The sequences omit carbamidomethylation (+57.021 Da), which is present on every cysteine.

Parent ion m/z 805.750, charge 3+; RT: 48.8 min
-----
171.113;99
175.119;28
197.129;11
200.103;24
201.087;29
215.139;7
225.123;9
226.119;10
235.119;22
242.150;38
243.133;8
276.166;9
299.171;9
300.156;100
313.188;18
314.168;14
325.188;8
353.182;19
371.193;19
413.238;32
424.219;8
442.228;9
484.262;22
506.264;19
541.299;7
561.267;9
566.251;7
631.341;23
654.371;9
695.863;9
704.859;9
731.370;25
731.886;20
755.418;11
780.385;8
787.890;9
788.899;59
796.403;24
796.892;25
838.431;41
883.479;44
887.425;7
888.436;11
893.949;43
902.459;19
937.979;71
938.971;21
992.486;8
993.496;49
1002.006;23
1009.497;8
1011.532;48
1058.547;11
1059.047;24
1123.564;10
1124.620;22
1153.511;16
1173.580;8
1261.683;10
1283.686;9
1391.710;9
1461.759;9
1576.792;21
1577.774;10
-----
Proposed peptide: VAELQAQVDAEHLQGATGIAHTR
Estimated confidence: 0.99
Also possible: none
Mods: none | Chemical formula: C102H167N33O35 | Explained intensity: 77% | Bonds covered: 19 of 22 | Protein's organism: Myxococcus xanthus | Measured neutral mass: 2414.228 Da
Fragment matches: {"171.113": "b2", "175.119": "y1", "200.103": "internal QA", "201.087": "internal AE", "215.139": "internal EL-28", "225.123": "internal EL-18", "242.150": "internal LQ", "243.133": "internal EL", "276.166": "y2", "299.171": "internal AQV", "300.156": "b3", "313.188": "internal LQA", "353.182": "internal ELQ-18", "371.193": "internal ELQ", "413.238": "b4", "442.228": "internal AELQ", "484.262": "y4", "506.264": "y10^2", "541.299": "b5", "631.341": "y12^2", "654.371": "y6", "695.863": "y13^2", "755.418": "y7", "780.385": "y15-17^2", "788.899": "y15^2", "838.431": "y16^2", "883.479": "y9", "893.949": "y17-17^2", "902.459": "y17^2", "937.979": "y18^2", "993.496": "b20-17^2", "1002.006": "b20^2", "1011.532": "y10", "1058.547": "y20^2", "1059.047": "y20^2 13C", "1124.620": "y11", "1261.683": "y12", "1461.759": "y14", "1576.792": "y15"}

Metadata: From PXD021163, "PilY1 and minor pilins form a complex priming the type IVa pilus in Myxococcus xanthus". The sample under study is from Myxococcus xanthus DK 1622. Experimental condition: strain: DK1622 derivative. Digestion: trypsin. Instrument | Q Exactive.